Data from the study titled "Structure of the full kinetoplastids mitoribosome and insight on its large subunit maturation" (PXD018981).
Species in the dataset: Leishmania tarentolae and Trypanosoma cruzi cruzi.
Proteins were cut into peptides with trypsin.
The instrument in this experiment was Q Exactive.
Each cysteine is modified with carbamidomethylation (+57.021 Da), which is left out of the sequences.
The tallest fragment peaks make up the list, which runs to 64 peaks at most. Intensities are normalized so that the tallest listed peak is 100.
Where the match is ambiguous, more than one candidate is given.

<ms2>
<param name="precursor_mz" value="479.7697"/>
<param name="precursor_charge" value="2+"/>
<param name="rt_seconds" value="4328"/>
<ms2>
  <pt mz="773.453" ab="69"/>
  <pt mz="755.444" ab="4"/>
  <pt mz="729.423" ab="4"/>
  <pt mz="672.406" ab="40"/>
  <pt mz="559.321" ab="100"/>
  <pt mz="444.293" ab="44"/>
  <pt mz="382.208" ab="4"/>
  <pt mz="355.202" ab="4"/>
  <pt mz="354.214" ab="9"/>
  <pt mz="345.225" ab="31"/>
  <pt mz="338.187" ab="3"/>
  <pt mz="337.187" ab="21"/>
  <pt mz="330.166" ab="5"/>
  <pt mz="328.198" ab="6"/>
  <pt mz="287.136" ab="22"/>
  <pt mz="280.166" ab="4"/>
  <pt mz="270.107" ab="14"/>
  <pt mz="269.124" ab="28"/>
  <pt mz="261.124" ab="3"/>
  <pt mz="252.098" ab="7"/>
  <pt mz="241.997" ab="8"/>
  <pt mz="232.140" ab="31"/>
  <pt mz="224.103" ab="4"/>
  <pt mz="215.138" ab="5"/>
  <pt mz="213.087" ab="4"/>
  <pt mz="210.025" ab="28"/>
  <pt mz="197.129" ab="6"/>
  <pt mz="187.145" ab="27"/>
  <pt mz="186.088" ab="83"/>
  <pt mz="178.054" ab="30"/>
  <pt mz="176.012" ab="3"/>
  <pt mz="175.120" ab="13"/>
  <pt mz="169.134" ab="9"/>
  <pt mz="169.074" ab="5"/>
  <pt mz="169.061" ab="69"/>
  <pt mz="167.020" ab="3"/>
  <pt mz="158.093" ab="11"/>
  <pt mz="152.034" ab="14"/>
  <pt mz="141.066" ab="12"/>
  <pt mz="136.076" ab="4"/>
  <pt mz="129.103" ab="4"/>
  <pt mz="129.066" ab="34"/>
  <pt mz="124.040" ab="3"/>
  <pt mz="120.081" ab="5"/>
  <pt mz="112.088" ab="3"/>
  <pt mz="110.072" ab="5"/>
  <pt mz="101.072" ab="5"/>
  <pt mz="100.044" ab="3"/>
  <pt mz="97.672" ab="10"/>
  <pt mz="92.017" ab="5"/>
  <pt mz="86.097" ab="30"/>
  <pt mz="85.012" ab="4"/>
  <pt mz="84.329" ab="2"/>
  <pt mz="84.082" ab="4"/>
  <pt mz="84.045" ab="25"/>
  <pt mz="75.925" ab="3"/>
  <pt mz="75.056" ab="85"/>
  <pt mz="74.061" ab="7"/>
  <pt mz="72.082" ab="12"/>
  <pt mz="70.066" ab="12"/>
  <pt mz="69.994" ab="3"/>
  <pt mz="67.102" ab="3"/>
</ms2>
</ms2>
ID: GQTIDVLGR - 99%
Modifications: none; Monoisotopic mass: 957.5243 Da; Error: +0.5 ppm; Explained intensity: 66%; Source protein: Large ribosomal subunit protein mL46 N-terminal domain-containing protein (LtaPh_0600300, A0A640KA56); Location: 190-198; Organism: Leishmania tarentolae; Order not shown by the fragments: G1-Q2
Identified fragments: 175.120 y1+ +R; 232.140 y2+ +G; 345.225 y3+ +L; 444.293 y4+ +V; 559.321 y5+ +D; 280.166 y5++; 672.406 y6+ +I; 773.453 y7+ +T; 186.088 b2+ +GQ; 287.136 b3+ +T; 328.198 y3-NH3+; 755.444 y7-H2O+; 169.061 b2-NH3+; 269.124 b3-H2O+; 270.107 b3-NH3+; 382.208 b4-H2O+; 158.093 a2+; 187.145 internal TI-CO; 197.129 internal TI-H2O; 215.138 internal TI; 330.166 internal TID; 72.082 imm V; 74.061 imm T; 84.045 imm Q-NH3; 86.097 imm L/I; 101.072 imm Q; 112.088 imm R-NH3